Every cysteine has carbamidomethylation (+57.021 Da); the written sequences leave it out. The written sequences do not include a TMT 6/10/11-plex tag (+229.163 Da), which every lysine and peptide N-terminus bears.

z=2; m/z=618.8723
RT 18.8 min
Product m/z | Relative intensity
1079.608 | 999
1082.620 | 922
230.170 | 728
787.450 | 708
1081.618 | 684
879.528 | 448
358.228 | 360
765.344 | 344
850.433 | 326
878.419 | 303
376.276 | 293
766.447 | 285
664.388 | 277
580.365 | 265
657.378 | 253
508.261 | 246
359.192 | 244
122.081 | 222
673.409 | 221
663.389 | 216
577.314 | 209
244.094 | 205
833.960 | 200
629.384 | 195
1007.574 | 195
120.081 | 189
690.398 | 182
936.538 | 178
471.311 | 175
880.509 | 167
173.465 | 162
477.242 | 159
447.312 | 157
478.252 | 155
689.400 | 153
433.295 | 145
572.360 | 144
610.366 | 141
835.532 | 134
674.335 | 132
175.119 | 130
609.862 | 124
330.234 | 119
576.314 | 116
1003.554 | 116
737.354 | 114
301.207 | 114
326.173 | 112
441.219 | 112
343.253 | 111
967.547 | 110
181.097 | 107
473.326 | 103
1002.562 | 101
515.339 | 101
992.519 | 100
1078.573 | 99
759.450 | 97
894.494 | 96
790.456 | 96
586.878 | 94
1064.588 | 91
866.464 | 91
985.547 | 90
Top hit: QLGEFGK, probability 95%
Mods: only the fixed ones; Share of listed intensity explained: 24%; Cleavages seen: 5 of 6; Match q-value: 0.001; From protein: CCT-theta (CHLRE_03g168450v5, A8IF08); Protein positions: 423-429; Precursor neutral mass: 1235.730 Da
Labelled peaks:
immonium F: 120.081
whole tag: 230.170
a1: 330.234
b1: 358.228
y1: 376.276
y2: 433.295
b2: 471.311
y3: 580.365
p-H2O++: 609.862
p-NH3++: 610.366
a4: 629.384
b4: 657.378
y6: 879.528

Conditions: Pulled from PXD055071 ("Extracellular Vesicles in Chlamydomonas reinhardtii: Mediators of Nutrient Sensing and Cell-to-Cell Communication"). The sample was taken from Chlamydomonas reinhardtii. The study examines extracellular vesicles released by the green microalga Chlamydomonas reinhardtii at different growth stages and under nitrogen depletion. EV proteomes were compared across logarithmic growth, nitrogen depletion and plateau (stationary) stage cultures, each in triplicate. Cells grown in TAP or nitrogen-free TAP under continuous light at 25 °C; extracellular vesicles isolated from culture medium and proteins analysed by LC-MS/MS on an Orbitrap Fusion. Sample conditions: material: extracellular vesicles from culture medium. Digest: trypsin. Mass spectrometer Orbitrap Fusion, fragmentation HCD.